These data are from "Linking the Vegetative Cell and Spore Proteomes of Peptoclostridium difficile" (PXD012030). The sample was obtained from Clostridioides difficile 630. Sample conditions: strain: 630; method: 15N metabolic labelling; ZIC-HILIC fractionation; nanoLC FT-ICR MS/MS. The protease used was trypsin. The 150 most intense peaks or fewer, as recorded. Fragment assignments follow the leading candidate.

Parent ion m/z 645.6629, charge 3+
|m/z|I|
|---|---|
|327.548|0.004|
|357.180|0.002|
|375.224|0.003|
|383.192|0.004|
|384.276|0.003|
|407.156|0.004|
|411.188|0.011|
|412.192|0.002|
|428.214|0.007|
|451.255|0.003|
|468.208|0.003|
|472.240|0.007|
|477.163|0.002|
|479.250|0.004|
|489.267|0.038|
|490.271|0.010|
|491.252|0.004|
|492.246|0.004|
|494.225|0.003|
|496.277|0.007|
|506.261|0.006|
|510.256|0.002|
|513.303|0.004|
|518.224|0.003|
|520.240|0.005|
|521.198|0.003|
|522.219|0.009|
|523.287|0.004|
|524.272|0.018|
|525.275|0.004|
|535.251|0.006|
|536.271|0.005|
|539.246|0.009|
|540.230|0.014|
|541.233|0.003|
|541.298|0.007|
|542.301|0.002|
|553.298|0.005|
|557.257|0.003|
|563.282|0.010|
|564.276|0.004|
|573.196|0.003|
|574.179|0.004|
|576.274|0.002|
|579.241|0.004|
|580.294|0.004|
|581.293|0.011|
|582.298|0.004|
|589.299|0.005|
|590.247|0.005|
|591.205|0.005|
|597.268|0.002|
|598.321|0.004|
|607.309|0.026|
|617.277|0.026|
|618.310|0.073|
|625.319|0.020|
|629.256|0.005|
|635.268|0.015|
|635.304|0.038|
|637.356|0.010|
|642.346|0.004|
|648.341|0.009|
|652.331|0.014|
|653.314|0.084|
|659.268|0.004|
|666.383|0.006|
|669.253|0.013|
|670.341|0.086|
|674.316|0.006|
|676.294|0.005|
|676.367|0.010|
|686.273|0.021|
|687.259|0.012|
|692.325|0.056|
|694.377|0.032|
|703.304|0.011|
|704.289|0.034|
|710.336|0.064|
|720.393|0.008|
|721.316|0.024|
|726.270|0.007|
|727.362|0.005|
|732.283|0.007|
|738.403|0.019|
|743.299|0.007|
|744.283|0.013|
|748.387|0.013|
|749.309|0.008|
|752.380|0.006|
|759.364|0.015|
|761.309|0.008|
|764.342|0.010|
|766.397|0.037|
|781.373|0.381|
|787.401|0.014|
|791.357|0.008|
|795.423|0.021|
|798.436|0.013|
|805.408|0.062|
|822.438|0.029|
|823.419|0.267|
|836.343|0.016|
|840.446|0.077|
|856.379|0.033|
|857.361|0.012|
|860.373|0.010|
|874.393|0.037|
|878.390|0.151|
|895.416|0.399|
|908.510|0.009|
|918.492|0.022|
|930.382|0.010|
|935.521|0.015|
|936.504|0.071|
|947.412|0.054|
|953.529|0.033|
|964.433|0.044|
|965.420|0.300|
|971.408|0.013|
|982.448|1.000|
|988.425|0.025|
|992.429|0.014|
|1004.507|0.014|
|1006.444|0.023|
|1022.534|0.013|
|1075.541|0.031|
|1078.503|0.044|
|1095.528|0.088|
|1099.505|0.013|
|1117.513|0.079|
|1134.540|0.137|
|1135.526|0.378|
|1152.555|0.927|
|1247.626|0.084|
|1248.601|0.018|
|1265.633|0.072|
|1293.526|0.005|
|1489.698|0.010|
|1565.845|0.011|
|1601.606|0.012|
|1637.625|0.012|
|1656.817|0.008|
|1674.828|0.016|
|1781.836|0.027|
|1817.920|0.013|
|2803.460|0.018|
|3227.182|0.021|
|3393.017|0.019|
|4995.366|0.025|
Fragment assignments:
| m/z | ion |
|---|---|
| 357.180 | int NEI |
| 375.224 | y3 |
| 407.156 | int NYE |
| 428.214 | int EIAN |
| 472.240 | y4-NH3 |
| 489.267 | y4 |
| 490.271 | y4 isotope |
| 513.303 | a5 |
| 520.240 | int YENI |
| 521.198 | int NYEN |
| 523.287 | b5-H2O |
| 524.272 | b5-NH3 |
| 525.275 | b5-NH3 isotope |
| 541.298 | b5 |
| 542.301 | b5 isotope |
| 618.310 | y5 |
| 642.346 | a6 |
| 652.331 | b6-H2O |
| 653.314 | b6-NH3 |
| 670.341 | b6 |
| 764.342 | y6-NH3 |
| 766.397 | b7-NH3 |
| 781.373 | y6 |
| 822.438 | b8-H2O |
| 823.419 | b8-NH3 |
| 840.446 | b8 |
| 878.390 | y7-NH3 |
| 895.416 | y7 |
| 935.521 | b9-H2O |
| 936.504 | b9-NH3 |
| 953.529 | b9 |
| 964.433 | y8-H2O |
| 965.420 | y8-NH3 |
| 982.448 | y8 |
| 1078.503 | y9-NH3 |
| 1095.528 | y9 |
| 1134.540 | y10-H2O |
| 1135.526 | y10-NH3 |
| 1152.555 | y10 |
| 1247.626 | y11-H2O |
| 1248.601 | y11-NH3 |
| 1265.633 | y11 |
| 1656.817 | b15-NH3 |
| 1674.828 | y15-H2O |
Match: LEIANEIGLSNYENIDK
Confidence: 99%
Competing matches: none
Modified residues: none
Elemental formula: C84H135N21O31
Mass error: +1.9 ppm
Explained intensity: 77%
Source protein: Small, acid-soluble spore protein beta (sspB, Q17ZZ3)
Position in protein: 21-37
Taxon: Clostridioides difficile
Measured neutral mass: 1933.967 Da